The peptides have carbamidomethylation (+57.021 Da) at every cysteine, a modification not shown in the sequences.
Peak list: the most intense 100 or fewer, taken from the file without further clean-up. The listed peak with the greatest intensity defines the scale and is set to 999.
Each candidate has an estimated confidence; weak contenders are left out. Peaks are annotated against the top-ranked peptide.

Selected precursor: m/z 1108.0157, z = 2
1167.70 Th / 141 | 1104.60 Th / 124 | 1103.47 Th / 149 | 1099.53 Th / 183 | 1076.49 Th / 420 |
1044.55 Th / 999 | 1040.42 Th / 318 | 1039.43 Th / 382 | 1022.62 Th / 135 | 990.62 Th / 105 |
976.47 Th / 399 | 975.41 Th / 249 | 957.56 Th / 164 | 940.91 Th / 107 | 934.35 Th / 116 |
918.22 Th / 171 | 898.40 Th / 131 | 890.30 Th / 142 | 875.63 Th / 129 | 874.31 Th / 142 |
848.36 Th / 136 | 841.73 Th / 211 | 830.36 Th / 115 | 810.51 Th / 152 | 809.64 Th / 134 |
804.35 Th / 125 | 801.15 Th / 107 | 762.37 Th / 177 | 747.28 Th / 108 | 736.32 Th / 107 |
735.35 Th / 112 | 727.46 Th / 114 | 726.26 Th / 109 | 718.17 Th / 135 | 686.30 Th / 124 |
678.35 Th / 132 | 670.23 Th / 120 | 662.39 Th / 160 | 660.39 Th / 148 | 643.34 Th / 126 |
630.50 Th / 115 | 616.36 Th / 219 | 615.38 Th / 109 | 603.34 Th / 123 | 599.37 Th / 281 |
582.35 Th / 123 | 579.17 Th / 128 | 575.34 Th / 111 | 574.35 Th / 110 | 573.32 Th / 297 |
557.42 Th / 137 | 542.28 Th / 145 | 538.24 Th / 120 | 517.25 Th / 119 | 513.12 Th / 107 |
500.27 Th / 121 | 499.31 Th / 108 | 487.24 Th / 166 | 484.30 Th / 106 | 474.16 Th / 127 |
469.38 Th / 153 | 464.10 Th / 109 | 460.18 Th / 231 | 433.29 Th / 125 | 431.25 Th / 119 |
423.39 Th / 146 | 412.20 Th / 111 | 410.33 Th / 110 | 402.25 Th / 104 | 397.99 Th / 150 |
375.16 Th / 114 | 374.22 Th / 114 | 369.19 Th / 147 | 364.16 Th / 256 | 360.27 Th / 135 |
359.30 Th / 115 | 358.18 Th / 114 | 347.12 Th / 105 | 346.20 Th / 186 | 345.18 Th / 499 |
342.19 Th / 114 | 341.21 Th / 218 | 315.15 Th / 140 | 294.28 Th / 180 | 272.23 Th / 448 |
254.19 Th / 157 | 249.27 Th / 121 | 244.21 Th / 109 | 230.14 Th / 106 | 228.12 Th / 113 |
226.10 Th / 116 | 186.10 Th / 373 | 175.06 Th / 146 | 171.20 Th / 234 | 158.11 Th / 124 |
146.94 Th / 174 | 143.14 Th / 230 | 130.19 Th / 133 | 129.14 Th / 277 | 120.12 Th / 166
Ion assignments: 294.28 = y2 +M(+15.99)K; 423.39 = y3 +E; 538.24 = y4 +D; 726.26 = y6 +GM; 1039.43 = y9 +PSE; 1167.70 = y10 +K; 171.20 = b2 +GL; 272.23 = b3 +T; 678.35 = b7; 735.35 = b8 +G; 129.14 = y1-H2O; 254.19 = b3-H2O; 603.34 = b6-H2O; 660.39 = b7-H2O; 143.14 = a2; 244.21 = a3; 120.12 = immonium F; 1040.42 = y9 iso1
Plausible peptides:
1) GLTFDSGGISIKPSEGMDEM(+15.99)K, 0.98
Chemical formula: C93H151N23O35S2
Precursor error: -0.7 ppm
Bond coverage: 10 of 20
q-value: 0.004
Observed mass: 2214.017 Da
Residues whose order the peaks leave open: G1-L2, F4-G7, I9-I11, P13-E15, G16-M17, M20-K21

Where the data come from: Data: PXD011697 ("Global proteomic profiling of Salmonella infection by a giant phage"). Recorded for this sample: organism: Salmonella enterica serovar Typhimurium; material: cells; medium: M9CA medium with glucose. Protease used: trypsin. Mass spectrometer used: Orbitrap Fusion Lumos. Low-resolution MS/MS; allow 0.5 m/z on fragment masses.